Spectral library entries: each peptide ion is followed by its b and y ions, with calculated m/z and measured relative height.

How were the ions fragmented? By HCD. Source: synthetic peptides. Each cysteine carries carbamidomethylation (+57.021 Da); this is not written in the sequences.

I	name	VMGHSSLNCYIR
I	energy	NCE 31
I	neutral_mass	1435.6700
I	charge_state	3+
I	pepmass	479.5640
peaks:
611.2970 ... 999 y4 | 451.2664 ... 803 y3 | 725.3399 ... 746 y5 | 1012.4880 ... 639 y8 | 175.1190 ... 572 y1
288.2030 ... 564 y2 | 669.3081 ... 449 y11^2+ | 575.2771 ... 334 y9^2+ | 925.4560 ... 283 y7 | 603.7878 ... 280 y10^2+
712.3447 ... 236 b7 | 599.2606 ... 175 b6 | 826.3876 ... 171 b8 | 306.1521 ... 166 y4^2+ | 838.4240 ... 138 y6
231.1162 ... 46 b2 | 413.6974 ... 45 b8^2+

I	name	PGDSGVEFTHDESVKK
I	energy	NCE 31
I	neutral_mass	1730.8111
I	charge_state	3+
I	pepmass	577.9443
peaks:
817.8865 ... 999 y15^2+ | 147.1128 ... 428 y1 | 789.3757 ... 381 y14^2+ | 688.3463 ... 364 y12^2+ | 731.8622 ... 305 y13^2+
270.1085 ... 265 b3 | 705.3777 ... 223 y6 | 155.0815 ... 215 b2 | 421.7220 ... 183 y7^2+ | 679.7784 ... 183 b13^2+
842.4366 ... 178 y7 | 275.2078 ... 176 y2 | 642.2729 ... 173 b7 | 545.7800 ... 153 y9^2+ | 610.3013 ... 130 y10^2+
793.3601 ... 122 b15^2+ | 943.4843 ... 121 y8 | 357.1405 ... 118 b4 | 513.2303 ... 106 b6 | 590.3508 ... 105 y5
571.7411 ... 101 b11^2+ | 472.2458 ... 93 y8^2+ | 1219.5953 ... 90 y10 | 514.2276 ... 88 b10^2+ | 636.2624 ... 82 b12^2+
414.1619 ... 73 b5 | 890.3890 ... 72 b9 | 1090.5527 ... 65 y9 | 659.8355 ... 60 y11^2+ | 461.3082 ... 56 y4
729.3126 ... 37 b14^2+

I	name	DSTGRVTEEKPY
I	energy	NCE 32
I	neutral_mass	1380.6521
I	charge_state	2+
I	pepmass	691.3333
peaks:
279.1339 ... 999 y2 | 1103.5327 ... 467 b10 | 975.4378 ... 160 b9 | 600.7964 ... 105 b11^2+ | 846.3952 ... 83 b8
407.2289 ... 37 y3 | 633.8199 ... 35 y11^2+ | 717.3526 ... 19 b7 | 517.2365 ... 19 b5 | 536.2715 ... 15 y4
616.3049 ... 13 b6 | 552.2700 ... 11 b10^2+ | 203.0663 ... 9 b2 | 182.0812 ... 7 y1 | 590.3038 ... 5 y10^2+
766.3618 ... 4 y6 | 488.2225 ... 4 b9^2+ | 1078.5527 ... 4 y9 | 865.4302 ... 3 y7 | 665.3141 ... 2 y5
423.7012 ... 2 b8^2+ | 539.7800 ... 2 y9^2+ | 361.1354 ... 2 b4 | 1179.6005 ... 2 y10

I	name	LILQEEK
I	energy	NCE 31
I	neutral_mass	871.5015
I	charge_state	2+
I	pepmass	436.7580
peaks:
646.3406 ... 999 y5 | 227.1754 ... 217 b2 | 759.4247 ... 201 y6 | 405.1980 ... 122 y3 | 147.1128 ... 121 y1
533.2566 ... 120 y4 | 276.1554 ... 91 y2 | 323.6740 ... 20 y5^2+ | 380.2160 ... 9 y6^2+